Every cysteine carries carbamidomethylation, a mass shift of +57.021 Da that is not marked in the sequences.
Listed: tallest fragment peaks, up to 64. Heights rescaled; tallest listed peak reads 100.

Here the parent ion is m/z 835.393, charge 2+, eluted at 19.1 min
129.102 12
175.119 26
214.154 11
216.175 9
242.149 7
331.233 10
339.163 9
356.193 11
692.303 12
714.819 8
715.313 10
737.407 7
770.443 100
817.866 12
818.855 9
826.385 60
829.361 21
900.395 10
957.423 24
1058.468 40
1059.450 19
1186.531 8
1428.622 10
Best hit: QINQQTGAHCELDR [0.99]
Formula: C66H108N24O25S
Theoretical neutral mass: 1668.7638 Da
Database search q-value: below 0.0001
Observed mass: 1668.771 Da
Peak annotations:
175.119 → y1
692.303 → y5
829.361 → y6
900.395 → y7
957.423 → y8
1058.468 → y9
1186.531 → y10
1428.622 → y12
714.819 → y12^2
242.149 → b2
356.193 → b3
339.163 → b3-17
214.154 → a2
826.385 → parent-18^2

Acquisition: The material is from Nasonia vitripennis. The digestion used trypsin. MS used: Q Exactive HF.